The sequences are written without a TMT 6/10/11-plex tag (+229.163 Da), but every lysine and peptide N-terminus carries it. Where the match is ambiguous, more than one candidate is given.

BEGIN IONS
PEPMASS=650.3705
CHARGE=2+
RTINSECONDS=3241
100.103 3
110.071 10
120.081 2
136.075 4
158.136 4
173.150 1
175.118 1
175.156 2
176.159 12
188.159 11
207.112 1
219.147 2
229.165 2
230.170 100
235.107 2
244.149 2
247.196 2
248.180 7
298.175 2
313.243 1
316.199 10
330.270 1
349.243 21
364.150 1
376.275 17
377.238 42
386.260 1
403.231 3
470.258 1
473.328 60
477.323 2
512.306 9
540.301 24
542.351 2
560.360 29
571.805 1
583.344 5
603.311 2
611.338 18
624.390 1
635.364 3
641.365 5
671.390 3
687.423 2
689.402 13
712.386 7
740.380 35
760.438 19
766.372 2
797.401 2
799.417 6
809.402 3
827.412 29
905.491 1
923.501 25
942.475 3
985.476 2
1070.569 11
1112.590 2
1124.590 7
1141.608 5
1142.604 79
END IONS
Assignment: FYAESPK - confident
Theoretical neutral mass: 1298.7276 Da
Precursor mass error: -0.9 ppm
Intensity explained: 70%
Bond coverage: 6 of 6
Organism: Plasmodium falciparum
Observed mass: 1298.726 Da
Order taken from the database: none
What each peak is:
- 120.081: imm. F
- 136.075: imm. Y
- 207.112: internal YA-CO
- 230.170: whole tag
- 235.107: internal YA
- 349.243: a1
- 364.150: internal YAE
- 376.275: y1
- 377.238: b1
- 473.328: y2
- 512.306: a2
- 540.301: b2
- 542.351: y3-H2O
- 560.360: y3
- 583.344: a3
- 611.338: b3
- 641.365: prec-H2O 2+
- 671.390: y4-H2O
- 689.402: y4
- 712.386: a4
- 740.380: b4
- 760.438: y5
- 799.417: a5
- 809.402: b5-H2O
- 827.412: b5
- 905.491: y6-H2O
- 923.501: y6

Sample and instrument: The sample analysed here came from Plasmodium falciparum. Sample conditions: material: schizont-infected erythrocytes; genotype: PfAIP-2xFKBP-GFP with mCherry-FRB-BirA* ligase; extract: streptavidin enrichment of biotinylated proteins; method: TMT labelling, nanoLC-MS/MS Q Exactive Plus, positive DDA; mixed samples: rapalog-treated and untreated. Digestion protease: trypsin.